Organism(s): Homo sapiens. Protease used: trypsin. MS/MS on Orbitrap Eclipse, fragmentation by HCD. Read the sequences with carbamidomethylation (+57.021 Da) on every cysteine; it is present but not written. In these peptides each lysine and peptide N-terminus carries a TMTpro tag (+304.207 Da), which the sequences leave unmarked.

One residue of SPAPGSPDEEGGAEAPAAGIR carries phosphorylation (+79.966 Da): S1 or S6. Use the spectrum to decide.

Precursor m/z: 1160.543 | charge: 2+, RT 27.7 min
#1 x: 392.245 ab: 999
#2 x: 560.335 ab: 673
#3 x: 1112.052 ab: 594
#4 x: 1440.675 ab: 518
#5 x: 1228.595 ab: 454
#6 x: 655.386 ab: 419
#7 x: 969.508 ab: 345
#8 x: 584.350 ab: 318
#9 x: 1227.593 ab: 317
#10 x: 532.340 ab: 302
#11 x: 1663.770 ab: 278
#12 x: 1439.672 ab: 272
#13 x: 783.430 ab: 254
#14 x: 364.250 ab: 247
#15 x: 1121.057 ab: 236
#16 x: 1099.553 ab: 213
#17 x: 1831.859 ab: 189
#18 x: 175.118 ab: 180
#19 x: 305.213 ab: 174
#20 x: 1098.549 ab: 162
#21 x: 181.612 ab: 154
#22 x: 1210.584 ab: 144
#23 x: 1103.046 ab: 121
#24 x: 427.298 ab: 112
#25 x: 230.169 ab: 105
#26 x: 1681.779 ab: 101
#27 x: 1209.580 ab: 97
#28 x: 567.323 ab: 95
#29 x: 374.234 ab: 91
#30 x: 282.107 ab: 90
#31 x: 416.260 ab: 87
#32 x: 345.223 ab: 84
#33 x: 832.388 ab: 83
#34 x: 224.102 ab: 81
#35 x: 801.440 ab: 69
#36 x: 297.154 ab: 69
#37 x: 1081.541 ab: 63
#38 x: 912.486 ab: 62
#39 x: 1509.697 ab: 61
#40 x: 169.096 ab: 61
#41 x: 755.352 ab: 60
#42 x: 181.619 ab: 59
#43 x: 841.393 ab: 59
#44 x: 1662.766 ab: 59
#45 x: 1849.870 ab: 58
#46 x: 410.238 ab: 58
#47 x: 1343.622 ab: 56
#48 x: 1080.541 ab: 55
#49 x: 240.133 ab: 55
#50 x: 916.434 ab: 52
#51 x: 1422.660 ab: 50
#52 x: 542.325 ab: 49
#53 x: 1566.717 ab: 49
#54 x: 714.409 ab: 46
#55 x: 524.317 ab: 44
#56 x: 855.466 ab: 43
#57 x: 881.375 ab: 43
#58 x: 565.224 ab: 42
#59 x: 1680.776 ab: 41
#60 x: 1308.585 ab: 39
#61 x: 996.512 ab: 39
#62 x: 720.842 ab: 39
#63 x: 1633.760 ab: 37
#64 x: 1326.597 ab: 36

Putting the modification on S6 matches b1 at 392.245, b3 at 560.335 and b5 at 714.409; putting it on S1 does not. With the modification at S6, the peptide reads SPAPGS(+79.97)PDEEGGAEAPAAGIR.

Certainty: secure, 99%
Assigned peaks: 169.096 -> int(PA), 175.118 -> y1, 240.133 -> int(APA), 297.154 -> int(PAAG), 305.213 -> intact tag, 345.223 -> y3, 364.250 -> a1, 392.245 -> b1, 410.238 -> int(PAAGI), 416.260 -> y4, 532.340 -> a3, 542.325 -> b3-H2O, 560.335 -> b3, 567.323 -> y6-NH3, 584.350 -> y6, 655.386 -> y7, 714.409 -> b5, 783.430 -> b6-H3PO4, 855.466 -> y9, 912.486 -> y10, 969.508 -> y11, 1080.541 -> y12-H2O, 1081.541 -> y12-H2O isotope, 1098.549 -> y12, 1099.553 -> y12 isotope, 1209.580 -> y13-H2O, 1210.584 -> y13-H2O isotope, 1227.593 -> y13, 1228.595 -> y13 isotope, 1439.672 -> y15, 1662.766 -> y18-H3PO4